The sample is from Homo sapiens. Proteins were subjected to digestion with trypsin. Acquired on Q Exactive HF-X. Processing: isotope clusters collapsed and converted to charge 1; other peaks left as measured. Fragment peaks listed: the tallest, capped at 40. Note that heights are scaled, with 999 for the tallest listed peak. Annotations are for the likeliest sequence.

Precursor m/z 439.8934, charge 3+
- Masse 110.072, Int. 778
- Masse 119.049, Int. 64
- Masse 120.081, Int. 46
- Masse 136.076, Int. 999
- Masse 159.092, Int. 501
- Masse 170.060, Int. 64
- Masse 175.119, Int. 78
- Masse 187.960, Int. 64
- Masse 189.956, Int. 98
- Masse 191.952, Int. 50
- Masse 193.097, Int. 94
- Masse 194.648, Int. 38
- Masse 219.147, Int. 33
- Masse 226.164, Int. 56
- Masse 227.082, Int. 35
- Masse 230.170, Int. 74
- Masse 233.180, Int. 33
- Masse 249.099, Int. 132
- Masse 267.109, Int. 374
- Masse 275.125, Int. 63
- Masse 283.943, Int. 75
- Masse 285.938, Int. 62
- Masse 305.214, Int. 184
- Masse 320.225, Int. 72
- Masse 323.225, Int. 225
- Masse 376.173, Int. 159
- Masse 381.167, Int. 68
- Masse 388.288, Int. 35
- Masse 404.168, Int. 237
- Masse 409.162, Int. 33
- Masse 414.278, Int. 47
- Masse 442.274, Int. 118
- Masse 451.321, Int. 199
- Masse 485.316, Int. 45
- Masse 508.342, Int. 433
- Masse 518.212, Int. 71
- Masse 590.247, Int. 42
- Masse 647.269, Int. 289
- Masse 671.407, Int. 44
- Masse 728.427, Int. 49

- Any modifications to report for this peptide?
  Yes. On the peptide: acetylation on the N-terminus and a TMTpro tag on K8.

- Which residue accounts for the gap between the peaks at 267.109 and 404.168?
  The distance between the peaks is 137.059, which fits the residue mass of histidine (H), 137.059.

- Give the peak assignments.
  y1 +K[+304.2071]	451.321
y1++	226.164
y2 +G	508.342
y3 +Y	671.407
y4 +G	728.427
b2 +[+42.0106]-SH	267.109
b3 +H	404.168
b4 +W	590.247
b5 +G	647.269
b2-H2O	249.099
a3	376.173
int. HH	275.125
int. HWG	381.167
immonium H	110.072
immonium Y	136.076
immonium W	159.092
cleaved tag	305.214

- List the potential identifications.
  [+42.0106]-SHHWGYGK[+304.2071]
Confidence: 0.99

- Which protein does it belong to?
  Carbonic anhydrase 2 (CA2, P00918), residues 2 to 9 (shared; other genes: 1).

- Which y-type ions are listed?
  y1, y2, y3 and y4.

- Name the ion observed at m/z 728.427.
  m/z 728.427 is labelled y4, which refers to the last 4 residues (GYGK), charge 1+.

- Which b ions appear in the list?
  b2, b3, b4 and b5.